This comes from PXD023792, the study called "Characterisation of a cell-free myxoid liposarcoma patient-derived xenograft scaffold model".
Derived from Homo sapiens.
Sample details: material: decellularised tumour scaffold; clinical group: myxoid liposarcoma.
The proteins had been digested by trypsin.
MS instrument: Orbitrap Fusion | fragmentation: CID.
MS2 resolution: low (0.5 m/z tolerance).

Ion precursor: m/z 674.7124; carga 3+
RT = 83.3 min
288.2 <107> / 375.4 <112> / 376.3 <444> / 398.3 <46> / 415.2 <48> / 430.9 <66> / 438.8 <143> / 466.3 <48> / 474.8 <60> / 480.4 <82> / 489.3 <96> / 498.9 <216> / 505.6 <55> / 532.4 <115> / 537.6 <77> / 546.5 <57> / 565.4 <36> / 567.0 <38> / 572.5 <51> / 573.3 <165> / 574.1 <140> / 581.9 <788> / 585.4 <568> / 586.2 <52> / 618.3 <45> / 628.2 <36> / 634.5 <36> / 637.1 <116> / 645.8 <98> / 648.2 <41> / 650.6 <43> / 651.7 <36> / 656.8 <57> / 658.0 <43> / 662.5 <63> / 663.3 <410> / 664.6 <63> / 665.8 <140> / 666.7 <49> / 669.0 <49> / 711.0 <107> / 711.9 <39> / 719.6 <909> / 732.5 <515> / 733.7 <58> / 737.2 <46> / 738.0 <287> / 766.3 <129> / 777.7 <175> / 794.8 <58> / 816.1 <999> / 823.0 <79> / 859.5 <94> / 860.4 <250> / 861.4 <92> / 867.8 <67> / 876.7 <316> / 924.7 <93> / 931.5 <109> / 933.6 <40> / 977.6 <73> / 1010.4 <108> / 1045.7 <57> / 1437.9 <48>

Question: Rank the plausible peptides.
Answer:
1. [+229.1629]-ISSFLVTNAQFPAEIR (99%)

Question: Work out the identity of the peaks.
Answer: 288.2 -> y(2) +IR, 585.4 -> y(5) +PAE, 732.5 -> y(6) +F, 860.4 -> y(7) +Q, 430.9 -> y(7)^2, 931.5 -> y(8) +A, 466.3 -> y(8)^2, 1045.7 -> y(9) +N, 777.7 -> b(5), 876.7 -> b(6) +V, 438.8 -> b(6)^2, 977.6 -> b(7) +T, 546.5 -> b(8)^2 +N, 581.9 -> b(9)^2 +A, 645.8 -> b(10)^2 +Q, 1437.9 -> b(11) +F, 719.6 -> b(11)^2, 924.7 -> b(15)^2, 537.6 -> b(8)-H2O^2, 637.1 -> b(10)-H2O^2, 489.3 -> a(3) or b(7)^2, 669.0 -> parent-H2O^3, 586.2 -> y(5) isotope, 733.7 -> y(6) isotope, 861.4 -> y(7) isotope